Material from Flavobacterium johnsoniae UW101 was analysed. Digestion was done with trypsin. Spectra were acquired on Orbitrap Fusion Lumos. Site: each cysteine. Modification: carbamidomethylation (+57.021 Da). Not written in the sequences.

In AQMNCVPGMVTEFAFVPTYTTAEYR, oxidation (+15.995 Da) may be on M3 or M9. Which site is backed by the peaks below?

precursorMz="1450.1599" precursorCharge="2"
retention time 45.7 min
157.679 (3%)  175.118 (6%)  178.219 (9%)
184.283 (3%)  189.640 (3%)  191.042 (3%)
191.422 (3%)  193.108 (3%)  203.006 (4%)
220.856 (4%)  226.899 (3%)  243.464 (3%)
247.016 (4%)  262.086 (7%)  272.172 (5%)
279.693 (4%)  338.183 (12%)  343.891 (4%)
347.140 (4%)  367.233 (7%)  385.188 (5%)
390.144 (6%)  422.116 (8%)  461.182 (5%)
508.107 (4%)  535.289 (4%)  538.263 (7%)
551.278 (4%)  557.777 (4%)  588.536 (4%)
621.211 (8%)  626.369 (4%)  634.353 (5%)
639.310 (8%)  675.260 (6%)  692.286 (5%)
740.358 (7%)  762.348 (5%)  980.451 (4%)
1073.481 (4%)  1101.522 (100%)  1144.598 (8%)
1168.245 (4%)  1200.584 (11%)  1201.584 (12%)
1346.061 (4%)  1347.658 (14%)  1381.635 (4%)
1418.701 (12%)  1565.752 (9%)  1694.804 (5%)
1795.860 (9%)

The modification resides on M3; written in full, AQM[+15.9949]NCVPGMVTEFAFVPTYTTAEYR. ion(s): b3 at 347.140, b4 at 461.182 and b5 at 621.211 | fits: M3 | does not fit: M9.

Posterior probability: 99%
Assignments: y1 = 175.118; internal M[+15.9949]N = 262.086; y2 = 338.183; b3 = 347.140; internal VPGM = 385.188; internal QM[+15.9949]N = 390.144; internal M[+15.9949]NC = 422.116; b4 = 461.182; y4 = 538.263; b5 = 621.211; y5 = 639.310; y6 = 740.358; y9 = 1101.522; y10 = 1200.584; y10 13C = 1201.584; y11 = 1347.658; y12 = 1418.701; y13 = 1565.752; y14 = 1694.804; y15 = 1795.860